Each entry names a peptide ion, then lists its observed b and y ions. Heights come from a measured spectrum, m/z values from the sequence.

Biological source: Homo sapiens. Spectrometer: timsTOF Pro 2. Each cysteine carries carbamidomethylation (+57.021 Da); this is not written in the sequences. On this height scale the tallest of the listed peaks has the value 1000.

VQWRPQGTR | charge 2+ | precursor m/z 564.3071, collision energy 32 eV
228.134 (1000) [b_2]
558.299 (989) [y_5]
570.315 (656) [b_4]
795.426 (333) [b_6]
852.448 (548) [b_7]
953.495 (344) [b_8]

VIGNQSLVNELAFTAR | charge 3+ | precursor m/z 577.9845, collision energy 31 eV
339.700 (520) [y_6++]
347.204 (366) [y_3]
494.272 (767) [y_4]
512.283 (203) [b_5]
565.309 (856) [y_5]
567.319 (183) [y_10++]
599.315 (238) [b_6]
678.393 (520) [y_6]
712.399 (243) [b_7]
807.436 (1000) [y_7]
811.467 (257) [b_8]
921.479 (139) [y_8]
925.510 (292) [b_9]
1020.547 (252) [y_9]
1054.553 (282) [b_10]
1133.631 (277) [y_10]

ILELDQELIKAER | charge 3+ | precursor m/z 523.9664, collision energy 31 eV
304.162 (1000) [y_2]
375.199 (372) [y_3]
493.785 (327) [y_8++]
503.294 (417) [y_4]
551.299 (713) [y_9++]
607.841 (558) [y_10++]
616.378 (392) [y_5]
672.362 (367) [y_11++]
712.388 (317) [b_6]
728.904 (578) [y_12++]
729.462 (347) [y_6]
841.430 (372) [b_7]
858.504 (377) [y_7]
986.563 (281) [y_8]
1101.590 (322) [y_9]
1214.674 (176) [y_10]

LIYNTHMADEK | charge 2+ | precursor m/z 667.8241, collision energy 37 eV
462.219 (800) [y_4]
593.260 (717) [y_5]
730.319 (883) [y_6]
831.367 (883) [y_7]
945.409 (1000) [y_8]
1059.493 (950) [b_9]
1108.473 (883) [y_9]

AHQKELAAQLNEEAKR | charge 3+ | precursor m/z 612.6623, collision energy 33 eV
252.150 (373) [y_4++]
337.162 (240) [b_3]
354.195 (539) [b_6++]
425.233 (358) [b_8++]
430.235 (1000) [y_7++]
465.257 (284) [b_4]
494.265 (177) [y_8++]
503.294 (398) [y_4]
529.783 (240) [y_9++]
545.804 (325) [b_10++]
565.302 (410) [y_10++]
594.299 (210) [b_5]
602.825 (292) [b_11++]
632.336 (188) [y_5]
686.365 (199) [y_12++]
707.383 (269) [b_6]
746.379 (439) [y_6]
778.421 (299) [b_7]
814.442 (351) [y_14++]
849.458 (170) [b_8]
859.463 (155) [y_7]
977.516 (162) [b_9]
987.522 (188) [y_8]
1058.559 (162) [y_9]
1129.596 (159) [y_10]

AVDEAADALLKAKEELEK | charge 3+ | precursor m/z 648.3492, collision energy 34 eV
286.140 (306) [b_3]
415.182 (399) [b_4]
486.219 (515) [b_5]
487.779 (526) [y_8++]
518.282 (416) [y_4]
557.257 (330) [b_6]
600.864 (994) [y_10++]
636.382 (711) [y_11++]
647.325 (283) [y_5]
672.284 (410) [b_7]
693.896 (619) [y_12++]
729.414 (589) [y_13++]
764.933 (468) [y_14++]
775.420 (399) [y_6]
829.454 (613) [y_15++]
846.457 (116) [y_7]
886.967 (1000) [y_16++]
969.489 (110) [b_10]
974.552 (330) [y_8]
1087.636 (225) [y_9]
1097.584 (145) [b_11]
1200.720 (266) [y_10]
1386.784 (104) [y_12]
1528.858 (58) [y_14]

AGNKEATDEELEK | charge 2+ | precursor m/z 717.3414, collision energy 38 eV
243.109 (311) [b_3]
276.155 (629) [y_2]
389.239 (424) [y_3]
500.246 (517) [b_5]
571.283 (305) [b_6]
647.325 (397) [y_5]
672.331 (417) [b_7]
762.352 (543) [y_6]
787.358 (1000) [b_8]
863.399 (417) [y_7]
916.401 (126) [b_9]
934.436 (318) [y_8]
1045.443 (60) [b_10]
1063.479 (238) [y_9]
1158.527 (172) [b_11]

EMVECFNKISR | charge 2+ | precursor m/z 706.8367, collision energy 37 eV
261.090 (381) [b_2]
262.151 (385) [y_2]
360.159 (250) [b_3]
375.235 (203) [y_3]
489.201 (208) [b_4]
503.330 (216) [y_4]
617.373 (504) [y_5]
649.232 (365) [b_5]
764.441 (856) [y_6]
796.300 (652) [b_6]
910.343 (174) [b_7]
924.472 (1000) [y_7]
1038.438 (373) [b_8]
1053.515 (826) [y_8]
1151.522 (136) [b_9]
1152.583 (428) [y_9]
1283.624 (38) [y_10]

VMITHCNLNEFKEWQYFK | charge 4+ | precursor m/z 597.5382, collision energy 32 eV
445.248 (198) [b_4]
457.245 (228) [y_3]
588.298 (475) [y_8++]
709.841 (1000) [y_10++]
766.383 (617) [y_11++]
771.382 (315) [y_5]
823.404 (481) [y_12++]
856.380 (525) [b_7]
900.425 (130) [y_6]
1028.520 (401) [y_7]
1083.507 (259) [b_9]
1175.588 (235) [y_8]
1304.631 (62) [y_9]